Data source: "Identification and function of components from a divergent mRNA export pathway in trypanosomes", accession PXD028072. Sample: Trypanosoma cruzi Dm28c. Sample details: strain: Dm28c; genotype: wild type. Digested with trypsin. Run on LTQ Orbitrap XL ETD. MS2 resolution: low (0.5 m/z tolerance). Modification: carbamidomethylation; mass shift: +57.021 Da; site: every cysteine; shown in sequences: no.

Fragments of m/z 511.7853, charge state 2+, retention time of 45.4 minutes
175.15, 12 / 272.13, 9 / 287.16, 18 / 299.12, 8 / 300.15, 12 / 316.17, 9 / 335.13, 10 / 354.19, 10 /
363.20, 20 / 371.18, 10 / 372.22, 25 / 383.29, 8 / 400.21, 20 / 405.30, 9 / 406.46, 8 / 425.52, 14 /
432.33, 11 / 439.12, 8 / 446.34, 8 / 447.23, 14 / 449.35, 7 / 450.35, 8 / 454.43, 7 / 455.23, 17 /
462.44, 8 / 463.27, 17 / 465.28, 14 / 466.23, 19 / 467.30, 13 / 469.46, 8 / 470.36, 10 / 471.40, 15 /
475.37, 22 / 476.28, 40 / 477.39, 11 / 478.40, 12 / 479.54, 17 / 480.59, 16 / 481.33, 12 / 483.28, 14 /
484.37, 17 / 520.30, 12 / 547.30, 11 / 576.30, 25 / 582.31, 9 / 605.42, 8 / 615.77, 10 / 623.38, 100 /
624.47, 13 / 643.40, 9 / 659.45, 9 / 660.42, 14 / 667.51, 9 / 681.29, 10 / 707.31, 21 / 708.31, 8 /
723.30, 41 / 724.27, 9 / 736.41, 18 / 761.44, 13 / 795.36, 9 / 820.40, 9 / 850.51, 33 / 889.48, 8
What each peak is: 175.15: y1 +R, 363.20: y3 +TS, 476.28: y4 +L, 623.38: y5 +F, 736.41: y6 +I, 850.51: y7 +N, 287.16: b3 +TAN, 400.21: b4 +I, 547.30: b5 +F, 660.42: b6 +L, 761.44: b7 +T, 605.42: y5-H2O, 383.29: b4-NH3, 643.40: b6-NH3, 477.39: y4+i, 624.47: y5+i
Call: TANIFLTSR
Certainty: high, 99%
Modifications: none
Formula: C45H75N13O14
Calculated monoisotopic mass: 1021.5556 Da
Matched intensity: 36%
Bond coverage: 7 of 8
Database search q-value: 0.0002
From protein: non-specific serine/threonine protein kinase (TCDM_00285, V5C224)
Position in protein: 151-159
Organism: Trypanosoma cruzi